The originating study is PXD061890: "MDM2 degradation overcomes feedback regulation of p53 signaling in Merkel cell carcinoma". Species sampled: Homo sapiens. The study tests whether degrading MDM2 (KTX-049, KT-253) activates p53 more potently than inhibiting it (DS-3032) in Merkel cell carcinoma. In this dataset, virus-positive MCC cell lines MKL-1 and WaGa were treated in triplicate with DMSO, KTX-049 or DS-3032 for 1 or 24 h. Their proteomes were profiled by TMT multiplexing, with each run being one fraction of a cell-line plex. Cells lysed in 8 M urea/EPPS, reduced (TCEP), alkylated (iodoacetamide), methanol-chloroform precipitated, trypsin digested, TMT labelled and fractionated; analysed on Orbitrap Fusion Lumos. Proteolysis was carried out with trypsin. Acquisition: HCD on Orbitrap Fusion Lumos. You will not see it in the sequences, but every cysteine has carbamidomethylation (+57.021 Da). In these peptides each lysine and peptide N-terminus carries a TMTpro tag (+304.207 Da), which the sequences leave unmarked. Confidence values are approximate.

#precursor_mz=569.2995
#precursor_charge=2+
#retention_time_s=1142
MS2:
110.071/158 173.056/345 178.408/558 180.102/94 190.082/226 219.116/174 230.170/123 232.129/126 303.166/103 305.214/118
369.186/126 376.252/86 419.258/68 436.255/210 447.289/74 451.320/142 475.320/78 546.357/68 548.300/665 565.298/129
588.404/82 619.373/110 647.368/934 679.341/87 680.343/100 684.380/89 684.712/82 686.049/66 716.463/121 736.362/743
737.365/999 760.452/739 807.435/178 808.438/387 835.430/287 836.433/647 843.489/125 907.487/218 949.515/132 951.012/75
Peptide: MENGVLGN [99%]
Modifications: only the fixed ones
Share of listed intensity explained: 25%
Cleavages seen: 6 of 7
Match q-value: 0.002
Organism: Homo sapiens
Precursor neutral mass: 1136.584 Da
Order not fixed by the main ion series: G7-N8
Peaks accounted for: 173.056 y2-NH3+ | 190.082 y2+ | 303.166 y3+ | 305.214 cleaved tag | 436.255 b1+ | 565.298 b2+ | 679.341 b3+ | 736.362 b4+ | 807.435 a5+ | 835.430 b5+